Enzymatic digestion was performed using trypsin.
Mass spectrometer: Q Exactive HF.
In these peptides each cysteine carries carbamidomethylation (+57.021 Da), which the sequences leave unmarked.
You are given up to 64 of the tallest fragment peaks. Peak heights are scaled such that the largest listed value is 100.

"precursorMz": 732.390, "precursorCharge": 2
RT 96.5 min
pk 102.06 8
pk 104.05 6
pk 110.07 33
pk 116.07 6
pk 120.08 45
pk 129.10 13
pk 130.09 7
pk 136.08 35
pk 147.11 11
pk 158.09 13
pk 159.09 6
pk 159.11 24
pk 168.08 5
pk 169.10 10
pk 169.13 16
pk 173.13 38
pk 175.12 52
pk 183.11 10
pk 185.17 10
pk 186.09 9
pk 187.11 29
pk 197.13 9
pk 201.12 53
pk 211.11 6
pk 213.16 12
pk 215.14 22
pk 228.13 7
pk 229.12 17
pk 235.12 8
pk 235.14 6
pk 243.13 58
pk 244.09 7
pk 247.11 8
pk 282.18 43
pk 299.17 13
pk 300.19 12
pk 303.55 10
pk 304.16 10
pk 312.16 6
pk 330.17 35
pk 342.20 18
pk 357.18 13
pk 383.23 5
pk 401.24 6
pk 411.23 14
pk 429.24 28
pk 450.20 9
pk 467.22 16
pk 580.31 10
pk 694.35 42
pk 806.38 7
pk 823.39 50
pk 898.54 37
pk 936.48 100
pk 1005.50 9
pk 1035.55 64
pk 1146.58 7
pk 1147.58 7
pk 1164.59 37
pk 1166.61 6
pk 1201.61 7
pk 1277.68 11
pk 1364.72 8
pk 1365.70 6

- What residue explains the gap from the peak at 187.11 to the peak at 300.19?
  Delta = 113.08; match: leucine or isoleucine (L/I) (residue mass 113.08).

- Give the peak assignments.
  y1: 175.12
y2: 304.16
y3: 467.22
y4: 580.31
y5: 694.35
y6: 823.39
y7: 936.48
y8: 1035.55
y9: 1164.59
y10: 1277.68
b2: 187.11
b3: 300.19
b4: 429.24
y1-NH3: 158.09
y3-NH3: 450.20
y6-NH3: 806.38
y9-H2O: 1146.58
b2-H2O: 169.10
b3-H2O: 282.18
b4-H2O: 411.23
a2: 159.11
a4: 401.24
internal-SL-CO: 173.13
internal-SL-H2O: 183.11
internal-VL-CO: 185.17
internal-SL: 201.12
internal-EV-H2O: 211.11
internal-VL: 213.16
internal-LE-CO: 215.14
internal-NL: 228.13
internal-EV: 229.12
internal-LE: 243.13
internal-EN: 244.09
internal-SLE-H2O: 312.16
internal-SLE: 330.17
internal-LEV: 342.20
internal-LEN: 357.18
Imm-E: 102.06
Imm-Y: 136.08
y9-H2O isotope: 1147.58

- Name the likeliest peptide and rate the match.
  VSLEVLENLYER
Conf.: very strong
Also possible: none in contention

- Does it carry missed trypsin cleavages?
  There are none.